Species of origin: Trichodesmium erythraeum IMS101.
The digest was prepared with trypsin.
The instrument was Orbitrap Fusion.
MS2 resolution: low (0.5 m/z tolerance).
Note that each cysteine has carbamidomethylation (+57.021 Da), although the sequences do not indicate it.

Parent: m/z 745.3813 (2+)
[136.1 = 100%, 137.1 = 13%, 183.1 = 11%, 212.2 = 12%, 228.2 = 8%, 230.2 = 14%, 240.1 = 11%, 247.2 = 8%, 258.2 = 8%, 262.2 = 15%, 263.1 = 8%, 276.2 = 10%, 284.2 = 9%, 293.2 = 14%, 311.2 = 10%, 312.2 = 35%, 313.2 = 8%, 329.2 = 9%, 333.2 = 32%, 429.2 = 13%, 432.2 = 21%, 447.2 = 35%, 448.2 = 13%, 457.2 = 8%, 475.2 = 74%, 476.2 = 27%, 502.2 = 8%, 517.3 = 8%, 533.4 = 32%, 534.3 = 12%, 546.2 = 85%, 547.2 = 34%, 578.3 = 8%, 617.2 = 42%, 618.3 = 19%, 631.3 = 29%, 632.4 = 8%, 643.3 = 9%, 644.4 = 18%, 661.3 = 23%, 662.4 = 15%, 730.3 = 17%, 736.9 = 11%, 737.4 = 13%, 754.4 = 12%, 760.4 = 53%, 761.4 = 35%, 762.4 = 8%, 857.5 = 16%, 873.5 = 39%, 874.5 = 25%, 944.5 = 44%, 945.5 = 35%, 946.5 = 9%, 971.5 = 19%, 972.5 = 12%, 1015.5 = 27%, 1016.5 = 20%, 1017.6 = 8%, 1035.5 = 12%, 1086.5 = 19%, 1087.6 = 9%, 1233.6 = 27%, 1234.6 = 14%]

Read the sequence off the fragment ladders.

For the precursor at m/z 745.3813 in charge state 2+, the neutral mass is 1488.748 Da.

y series, read from the C-terminus, starting from water plus a proton (19.018):
y2 262.2: +243.2 = tentatively D + K/Q, or E + N, or G + W, or R + S, order unknown
y3 333.2: +71.0 = A
y4 432.2: +99.0 = V
y5 533.4: +101.2 = T
y6 661.3: +127.9 = K/Q
y7 760.4: +99.1 = V
y8 873.5: +113.1 = L/I
y9 944.5: +71.0 = A
y10 1015.5: +71.0 = A
Delta mass, final y ion to intact peptide (MH+): 474.3 = an unresolved gap

For the b series, read from the N-terminus and start from a proton (1.007):
b? 183.1: +182.1 = an unresolved gap
b? 312.2: +129.1 = E
b? 475.2: +163.0 = Y
b? 546.2: +71.0 = A
b? 617.2: +71.0 = A
b? 730.3: +113.1 = L/I

Combined: {182.1}EYAALV(K/Q)TVA{243.2}. These steps give only the mass of each gap. L stands for leucine or isoleucine, which have the same mass.

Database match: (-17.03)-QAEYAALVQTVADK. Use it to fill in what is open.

182.1: (-17.03)-QA, 182.069 by calculation
243.2: DK, 243.122 by calculation
The whole peptide comes to 1488.746 Da, against 1488.748 measured.

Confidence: 0.99
Explained peaks: 136.1 -> immonium Y, 183.1 -> b2, 262.2 -> y2, 284.2 -> a3, 312.2 -> b3, 333.2 -> y3, 432.2 -> y4, 447.2 -> a4, 457.2 -> b4-H2O, 475.2 -> b4, 476.2 -> b4 iso1, 533.4 -> y5, 534.3 -> y5 iso1, 546.2 -> b5, 547.2 -> b5 iso1, 617.2 -> b6, 618.3 -> b6 iso1, 643.3 -> y6-H2O, 644.4 -> y6-NH3, 661.3 -> y6, 730.3 -> b7, 760.4 -> y7, 873.5 -> y8, 874.5 -> y8 iso1, 944.5 -> y9, 1015.5 -> y10, 1016.5 -> y10 iso1